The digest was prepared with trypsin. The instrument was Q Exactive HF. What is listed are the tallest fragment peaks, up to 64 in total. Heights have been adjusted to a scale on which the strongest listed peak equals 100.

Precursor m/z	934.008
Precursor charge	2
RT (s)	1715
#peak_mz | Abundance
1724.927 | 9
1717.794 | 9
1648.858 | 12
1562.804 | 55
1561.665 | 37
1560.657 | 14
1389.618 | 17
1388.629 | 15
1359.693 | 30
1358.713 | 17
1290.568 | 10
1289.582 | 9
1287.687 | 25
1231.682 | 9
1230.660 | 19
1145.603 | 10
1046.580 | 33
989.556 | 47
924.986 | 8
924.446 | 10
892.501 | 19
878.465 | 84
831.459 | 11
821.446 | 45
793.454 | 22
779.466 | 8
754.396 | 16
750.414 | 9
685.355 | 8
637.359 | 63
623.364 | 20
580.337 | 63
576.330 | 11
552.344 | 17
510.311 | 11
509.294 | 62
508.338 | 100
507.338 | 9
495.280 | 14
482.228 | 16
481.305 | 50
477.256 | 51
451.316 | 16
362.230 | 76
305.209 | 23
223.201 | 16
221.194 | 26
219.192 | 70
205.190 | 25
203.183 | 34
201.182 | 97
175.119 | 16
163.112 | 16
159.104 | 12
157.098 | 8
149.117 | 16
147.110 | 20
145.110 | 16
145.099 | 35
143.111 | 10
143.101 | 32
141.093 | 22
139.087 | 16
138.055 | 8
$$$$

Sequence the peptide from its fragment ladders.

The precursor sits at m/z 934.008 with charge 2+, so the neutral mass is 1866.001 Da.

Take water plus a proton (19.018) as the start and read the y series from the C-terminus:
y1 451.316: +432.298 = K(+304.21)
y2 508.338: +57.022 = G
y3 623.364: +115.026 = D
y? 779.466: +156.102 = possibly R, or G + V (order not shown)
y? 892.501: +113.035 = P(+15.99)
y? 989.556: +97.055 = P
y? 1046.580: +57.024 = G
y? 1230.660: +184.080 = possibly P + S (order not shown)
y? 1287.687: +57.027 = G
y? 1358.713: +71.026 = A
Between the last y ion and the whole peptide (MH+): 508.30 = possibly F + G, after taking off the terminal +304.21 (order not shown)

Beginning at a proton (1.007), read the b ions from the N-terminus:
b1 362.230: +361.223 = G with the terminal +304.21
b2 509.294: +147.064 = F
b3 580.337: +71.043 = A
b4 637.359: +57.022 = G
b5 750.414: +113.055 = P(+15.99)
b6 821.446: +71.032 = A
b7 878.465: +57.019 = G
b? 1145.603: +267.138 = an unassigned stretch
b? 1359.693: +214.090 = possibly D + V (order not shown)
From the final b ion to the full peptide (MH+, water subtracted): 489.31 = possibly G + K(+304.21) (order not shown)

Across the two ladders, b 1145.603 to the complement of y 779.466: 57.05 = G
Across the two ladders, b 1145.603 to the complement of y 623.364: 99.05 = V

The sequence assigned to this spectrum is (itraq8)-GFAGP(ox)AGPP(ox)GVDGK(itraq8), and its computed mass is 1866.010 Da.

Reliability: probable
Assignments: y1 451.316, y2 508.338, y3 623.364, y5 779.466, y6 892.501, y7 989.556, y7++ 495.280, y8 1046.580, y10 1230.660, y11 1287.687, y12 1358.713, b1 362.230, b2 509.294, b3 580.337, b4 637.359, b5 750.414, b6 821.446, b7 878.465, b10 1145.603, b12 1359.693, a2 481.305, a3 552.344, a6 793.454, GV internal 157.098, tag ion 305.209